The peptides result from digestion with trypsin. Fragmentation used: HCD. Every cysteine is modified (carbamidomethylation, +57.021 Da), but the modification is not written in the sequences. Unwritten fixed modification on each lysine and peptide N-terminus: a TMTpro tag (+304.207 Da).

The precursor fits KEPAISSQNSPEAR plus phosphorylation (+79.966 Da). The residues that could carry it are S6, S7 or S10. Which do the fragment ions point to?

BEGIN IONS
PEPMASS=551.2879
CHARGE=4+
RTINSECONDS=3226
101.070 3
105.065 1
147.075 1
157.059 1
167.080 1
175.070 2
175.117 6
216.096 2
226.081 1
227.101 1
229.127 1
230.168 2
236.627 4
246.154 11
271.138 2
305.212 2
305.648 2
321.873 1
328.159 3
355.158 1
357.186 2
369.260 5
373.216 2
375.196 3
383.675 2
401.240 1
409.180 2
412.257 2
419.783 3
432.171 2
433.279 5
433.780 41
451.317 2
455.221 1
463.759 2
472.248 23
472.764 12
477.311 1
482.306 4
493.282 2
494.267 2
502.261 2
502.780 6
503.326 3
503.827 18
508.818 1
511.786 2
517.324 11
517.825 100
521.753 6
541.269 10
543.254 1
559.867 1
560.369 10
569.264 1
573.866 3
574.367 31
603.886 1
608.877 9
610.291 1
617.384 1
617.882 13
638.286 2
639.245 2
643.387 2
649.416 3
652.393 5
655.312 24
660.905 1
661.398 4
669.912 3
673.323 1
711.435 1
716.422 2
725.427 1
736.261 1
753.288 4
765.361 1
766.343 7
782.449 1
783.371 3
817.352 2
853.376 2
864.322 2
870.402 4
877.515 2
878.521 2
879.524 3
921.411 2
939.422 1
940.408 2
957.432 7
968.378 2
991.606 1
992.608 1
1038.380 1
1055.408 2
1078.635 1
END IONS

y5 at 639.245, b7^2 at 661.398 and y6 at 753.288 will fit S10 but will not fit S7. On the basis of b6^2 at 617.882, b7^2 at 661.398 and y6 at 753.288, the site that fits is S10, not S6. The position is S10, as in KEPAISSQNS[Phospho]PEAR.

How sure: very strong
Explained peaks: Imm-Q = 101.070, int(SS-CO) = 147.075, int(SS-H2O) = 157.059, int(SS) = 175.070, y1 = 175.117, int(SQ) = 216.096, int(EP) = 227.101, y2-NH3 = 229.127, y4^2 = 236.627, y2 = 246.154, y5-H3PO4^2 = 271.138, cleaved tag = 305.212, y6-H3PO4^2 = 328.159, y3-H2O = 357.186, b1^2 = 369.260, y3 = 375.196, y7-H2O^2 = 432.171, b2^2 = 433.780, y4-NH3 = 455.221, y4 = 472.248, b3^2 = 482.306, b4-H2O^2 = 508.818, b4^2 = 517.825, y5-H3PO4 = 541.269, b5^2 = 574.367, b6-H2O^2 = 608.877, b6^2 = 617.882, y5 = 639.245, b7-H2O^2 = 652.393, y6-H3PO4 = 655.312, b7^2 = 661.398, b8-H2O^2 = 716.422, b8^2 = 725.427, y6-NH3 = 736.261, y6 = 753.288, b9^2 = 782.449, y7-H3PO4 = 783.371, y7-NH3 = 864.322, y8-H3PO4 = 870.402, y9-H3PO4 = 957.432, y8 = 968.378, y9-NH3 = 1038.380, y9 = 1055.408